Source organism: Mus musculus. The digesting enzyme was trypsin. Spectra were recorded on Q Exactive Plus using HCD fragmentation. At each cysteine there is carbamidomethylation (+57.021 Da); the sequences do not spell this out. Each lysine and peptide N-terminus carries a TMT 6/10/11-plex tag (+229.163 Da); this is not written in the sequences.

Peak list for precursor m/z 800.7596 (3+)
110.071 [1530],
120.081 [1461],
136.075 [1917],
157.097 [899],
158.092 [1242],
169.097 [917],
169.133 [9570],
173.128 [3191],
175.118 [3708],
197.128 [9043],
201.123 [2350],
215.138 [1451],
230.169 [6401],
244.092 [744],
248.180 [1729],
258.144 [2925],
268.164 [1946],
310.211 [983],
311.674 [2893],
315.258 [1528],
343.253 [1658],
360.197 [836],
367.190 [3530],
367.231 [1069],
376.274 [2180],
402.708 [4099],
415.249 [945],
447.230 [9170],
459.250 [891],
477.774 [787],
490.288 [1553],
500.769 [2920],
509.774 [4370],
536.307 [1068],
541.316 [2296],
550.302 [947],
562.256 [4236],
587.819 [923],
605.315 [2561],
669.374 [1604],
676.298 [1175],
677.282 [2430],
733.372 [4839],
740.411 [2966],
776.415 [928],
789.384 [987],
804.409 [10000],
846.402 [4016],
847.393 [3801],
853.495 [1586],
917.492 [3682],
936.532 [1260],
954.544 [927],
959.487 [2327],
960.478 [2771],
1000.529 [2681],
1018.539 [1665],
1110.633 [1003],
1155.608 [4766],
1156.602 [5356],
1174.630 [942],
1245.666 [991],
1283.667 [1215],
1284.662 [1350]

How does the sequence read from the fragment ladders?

Converting the precursor at m/z 800.7596 (3+) to neutral mass gives 2399.257 Da.

y ions in order from the C-terminus, measured from water plus a proton (19.018):
y1 175.118: +156.100 = R
y? 360.197: +185.079 = possibly A + N, or G + Q
y? 447.230: +87.033 = S
y? 562.256: +115.026 = D
y? 676.298: +114.042 = N
y? 789.384: +113.086 = L/I
y? 846.402: +57.018 = G
y? 959.487: +113.085 = L/I
y? 1155.608: +196.121 = possibly P + V
y? 1283.667: +128.059 = possibly Q, or A + G
The whole peptide (MH+) lies 1116.60 above the last y ion, matching an unresolved gap

The b series is read from the N-terminus and starts from a proton (1.007):
b1 343.253: +342.246 = L/I with the terminal +229.16
b2 490.288: +147.035 = M(+15.99)
b3 605.315: +115.027 = D
b4 733.372: +128.057 = Q
b5 804.409: +71.037 = A
b6 917.492: +113.083 = L/I
b7 1018.539: +101.047 = T
b? 1174.630: +156.091 = possibly R, or G + V
b? 1245.666: +71.036 = A

Given the precursor mass, the b ion at 1018.539 and the y ion at 1283.667 break bonds that are 99.07 apart: V
Given the precursor mass, the b ion at 1174.630 and the y ion at 1283.667 break bonds that are 57.03 apart: G

These singly charged ions give only part of the sequence: LM[+15.9949]DQALTVGA[196.121 Da]LGLNDS[185.079 Da]R. L stands for leucine or isoleucine, which have the same mass.

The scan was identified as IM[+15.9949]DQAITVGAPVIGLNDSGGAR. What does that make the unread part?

196.121 = PV (calculated 196.121)
185.079 = GGA (calculated 185.080)
Peptide mass: 2399.268 Da (calculated).

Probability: 0.99
Assigned peaks: 157.097 is int. VG, 158.092 is y1-NH3+, 169.097 is int. AP, 169.133 is int. PV-CO, 173.128 is int. TV-CO, 175.118 is y1+, 197.128 is int. PV, 201.123 is int. TV, 215.138 is int. IT, 230.169 is whole tag, 244.092 is int. DQ, 258.144 is int. TVG, 268.164 is int. APV, 310.211 is int. PVI, 315.258 is a1+, 343.253 is b1+, 360.197 is y4+, 367.231 is int. PVIG, 447.230 is y5+, 490.288 is b2+, 541.316 is b3-CH4SO+, 562.256 is y6+, 605.315 is b3+, 669.374 is b4-CH4SO+, 676.298 is y7+, 733.372 is b4+, 740.411 is b5-CH4SO+, 776.415 is a5+, 789.384 is y8+, 804.409 is b5+, 846.402 is y9+, 853.495 is b6-CH4SO+, 917.492 is b6+, 954.544 is b7-CH4SO+, 959.487 is y10+, 1000.529 is b7-H2O+, 1018.539 is b7+, 1110.633 is b9-CH4SO+, 1155.608 is y12+, 1156.602 is y12+ M+1, 1174.630 is b9+, 1245.666 is b10+, 1283.667 is y14+, 1284.662 is y14+ M+1